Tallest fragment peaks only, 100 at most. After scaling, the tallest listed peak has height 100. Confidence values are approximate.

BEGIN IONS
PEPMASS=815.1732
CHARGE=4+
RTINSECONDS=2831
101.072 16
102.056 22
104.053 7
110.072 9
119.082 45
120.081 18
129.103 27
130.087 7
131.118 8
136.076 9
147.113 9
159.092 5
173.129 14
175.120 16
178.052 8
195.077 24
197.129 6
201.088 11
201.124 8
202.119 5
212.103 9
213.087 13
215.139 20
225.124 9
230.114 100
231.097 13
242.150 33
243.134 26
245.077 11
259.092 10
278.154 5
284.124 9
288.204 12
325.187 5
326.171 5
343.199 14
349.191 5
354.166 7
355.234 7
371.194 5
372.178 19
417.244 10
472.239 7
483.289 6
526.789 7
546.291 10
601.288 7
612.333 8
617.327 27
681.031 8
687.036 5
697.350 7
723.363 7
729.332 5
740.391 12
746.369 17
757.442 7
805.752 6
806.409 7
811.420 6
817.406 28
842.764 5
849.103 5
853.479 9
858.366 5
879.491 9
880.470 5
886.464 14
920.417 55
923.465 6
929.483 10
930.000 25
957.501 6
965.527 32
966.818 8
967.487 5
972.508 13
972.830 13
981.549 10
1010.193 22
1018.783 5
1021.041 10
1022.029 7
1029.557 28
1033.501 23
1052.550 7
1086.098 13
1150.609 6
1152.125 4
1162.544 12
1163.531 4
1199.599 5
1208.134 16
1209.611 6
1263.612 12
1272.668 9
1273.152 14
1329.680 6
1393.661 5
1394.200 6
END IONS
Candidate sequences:
- TQLEELEDELQATEDAKLRLEVNLQAMK, probability 0.98
Monoisotopic mass: 3256.6497 Da
Precursor error: +4.3 ppm
Backbone bonds with an ion: 16 of 27
Order not shown by the fragments: T1-Q2, E14-D15, A16-Q25
Marked peaks: Q immonium = 101.072; E immonium = 102.056; M immonium = 104.053; y1-H2O = 129.103; y1-NH3 = 130.087; y1 = 147.113; a2 = 202.119; b2-H2O = 212.103; b2-NH3 = 213.087; b2 = 230.114; y2 = 278.154; b3-H2O = 325.187; b3-NH3 = 326.171; b3 = 343.199; y3 = 349.191; int(LEE-H2O) = 354.166; int(QLE) = 371.194; int(LEE) = 372.178; b4 = 472.239; b5 = 601.288; b6-NH3 = 697.350; y13^2 = 757.442; y21^3 = 805.752; y15^2 = 879.491; y23^3 = 886.464; y24^3 = 929.483; y16^2 = 930.000; y17^2 = 965.527; y25^3 = 972.508; y26^3 = 1010.193; y18-NH3^2 = 1021.041; y18^2 = 1029.557; y19^2 = 1086.098; y20^2 = 1150.609; y21^2 = 1208.134; y22^2 = 1272.668

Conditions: Sample origin: Homo sapiens. Experimental condition: strain: HUVEC; material: endothelial cell lysate immunoprecipitate; treatment: VEGF; time: 60 min; method: nanoLC-MS/MS Q Exactive, label-free DDA. Cleavage enzyme: trypsin. Fragmented by HCD.